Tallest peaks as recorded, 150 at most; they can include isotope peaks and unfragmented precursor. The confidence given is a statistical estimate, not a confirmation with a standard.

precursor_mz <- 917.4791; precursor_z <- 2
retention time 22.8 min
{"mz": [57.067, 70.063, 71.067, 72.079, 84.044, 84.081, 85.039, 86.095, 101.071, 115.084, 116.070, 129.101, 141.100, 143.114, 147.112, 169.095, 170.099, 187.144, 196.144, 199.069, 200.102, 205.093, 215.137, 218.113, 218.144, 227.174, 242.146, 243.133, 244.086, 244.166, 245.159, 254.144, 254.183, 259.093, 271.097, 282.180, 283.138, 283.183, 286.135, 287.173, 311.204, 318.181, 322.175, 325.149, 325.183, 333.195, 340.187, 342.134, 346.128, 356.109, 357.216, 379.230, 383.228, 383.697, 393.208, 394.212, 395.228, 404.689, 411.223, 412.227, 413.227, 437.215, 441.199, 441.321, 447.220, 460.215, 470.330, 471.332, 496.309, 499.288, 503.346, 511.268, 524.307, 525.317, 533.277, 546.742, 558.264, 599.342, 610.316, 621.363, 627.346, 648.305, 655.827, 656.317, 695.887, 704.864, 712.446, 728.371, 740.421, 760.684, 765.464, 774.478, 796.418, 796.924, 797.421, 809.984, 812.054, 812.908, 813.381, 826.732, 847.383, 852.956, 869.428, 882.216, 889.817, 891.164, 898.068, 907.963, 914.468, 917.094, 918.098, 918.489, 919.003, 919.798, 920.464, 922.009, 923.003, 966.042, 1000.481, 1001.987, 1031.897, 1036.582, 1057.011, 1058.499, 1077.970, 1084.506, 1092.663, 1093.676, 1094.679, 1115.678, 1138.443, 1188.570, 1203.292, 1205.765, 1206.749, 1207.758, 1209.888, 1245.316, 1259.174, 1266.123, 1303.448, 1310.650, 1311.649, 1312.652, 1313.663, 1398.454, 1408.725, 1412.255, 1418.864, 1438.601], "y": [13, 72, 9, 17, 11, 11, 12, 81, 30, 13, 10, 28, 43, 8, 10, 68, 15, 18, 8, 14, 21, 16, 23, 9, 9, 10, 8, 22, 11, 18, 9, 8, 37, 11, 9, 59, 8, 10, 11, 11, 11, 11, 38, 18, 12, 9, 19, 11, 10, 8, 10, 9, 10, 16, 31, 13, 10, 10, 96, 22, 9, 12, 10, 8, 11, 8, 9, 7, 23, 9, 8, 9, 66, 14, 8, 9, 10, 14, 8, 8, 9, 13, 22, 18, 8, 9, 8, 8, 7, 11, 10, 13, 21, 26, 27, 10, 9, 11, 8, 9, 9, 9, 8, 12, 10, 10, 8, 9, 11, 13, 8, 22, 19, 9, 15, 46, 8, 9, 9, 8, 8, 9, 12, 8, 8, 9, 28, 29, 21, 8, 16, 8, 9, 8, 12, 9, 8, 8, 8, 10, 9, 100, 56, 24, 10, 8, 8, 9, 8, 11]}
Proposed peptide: ELPAIPASGNFLQYWK, 0.75; else other, 0.25
Peak assignments:
70.06  imm(P)
71.07  imm(P) 13C
84.04  imm(E-H2O)
84.08  imm(K-NH3)
86.10  imm(L/I)
101.07  imm(Q)
129.10  y1-H2O
147.11  y1
215.14  a2
243.13  b2
282.18  internal-LPA
283.18  internal-LPA 13C
322.18  b3-H2O
333.20  y2
340.19  b3
383.23  a4
393.21  b4-H2O
394.21  b4-H2O 13C
411.22  b4
412.23  b4 13C
413.23  b4 13C2
496.31  a5
524.31  b5
621.36  b6
655.83  y11^2
796.42  y14^2
796.92  y14^2 13C
797.42  y14^2 13C2
852.96  y15^2
1310.65  y11
1311.65  y11 13C
1312.65  y11 13C2
1313.66  y11 13C3

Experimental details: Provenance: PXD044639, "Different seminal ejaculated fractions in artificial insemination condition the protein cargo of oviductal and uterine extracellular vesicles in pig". Taxonomy: Sus scrofa domesticus. Recorded for this sample: strain: Large White x Landrace crossbred sows; time: day 6 after onset of estrus or insemination; method: Agilent 6550 Q-TOF, reversed-phase C18, positive ESI, auto MS/MS. The proteins underwent trypsin digestion. The fragmentation method was CID.